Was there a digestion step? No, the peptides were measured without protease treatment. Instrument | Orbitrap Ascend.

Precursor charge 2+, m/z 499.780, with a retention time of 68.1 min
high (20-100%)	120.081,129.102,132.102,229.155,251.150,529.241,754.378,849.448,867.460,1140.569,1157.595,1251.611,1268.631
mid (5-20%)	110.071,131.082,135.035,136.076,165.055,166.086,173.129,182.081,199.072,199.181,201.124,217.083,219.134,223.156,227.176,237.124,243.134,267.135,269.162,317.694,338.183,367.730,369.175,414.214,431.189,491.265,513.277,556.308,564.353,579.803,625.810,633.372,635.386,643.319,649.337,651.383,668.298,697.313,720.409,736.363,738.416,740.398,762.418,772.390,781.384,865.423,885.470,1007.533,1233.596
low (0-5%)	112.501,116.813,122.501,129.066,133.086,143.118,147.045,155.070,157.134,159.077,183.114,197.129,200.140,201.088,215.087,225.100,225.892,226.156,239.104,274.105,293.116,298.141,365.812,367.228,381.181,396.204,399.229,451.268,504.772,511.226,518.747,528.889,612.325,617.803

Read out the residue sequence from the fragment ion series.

The neutral mass calculated from the precursor m/z 499.780 and charge 2+ is 997.545 Da.

y ions read from the C-terminal end; the starting point is water plus a proton (19.018):
y1 132.102: +113.084 = L/I
y? 772.390: +640.288 = an open gap
y? 885.470: +113.080 = L/I
Whole peptide (MH+) minus the last y ion: 113.08 = L/I

Reading from the N-terminal end, the b series starts at a proton (1.007):
b2 227.176: +226.169 = a gap consistent with L/I + L/I
b4 451.268: +224.092 = a mass that would fit H + S
b5 564.353: +113.085 = L/I
b6 651.383: +87.030 = S
b7 738.416: +87.033 = S
b8 867.460: +129.044 = E
(MH+ - H2O) less the final b ion: 113.08 = L/I

Result: LL(224.092 Da)LSSEL, incomplete where a mass is shown. L = Leu or Ile.

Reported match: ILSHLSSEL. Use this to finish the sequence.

- SH: calculated 224.091, observed 224.092
Whole peptide: calculated 997.544 Da, measured 997.545.

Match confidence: firm
Annotation: Imm-H 110.071, y1 132.102, a2 199.181, b2 227.176, y2-H2O 243.134, int LSH 338.183, b4 451.268, p-NH3++ 491.265, b5 564.353, b6-H2O 633.372, b6 651.383, b7-H2O 720.409, b7 738.416, y7-H2O 754.378, y7 772.390, b8-H2O 849.448, b8 867.460, y8 885.470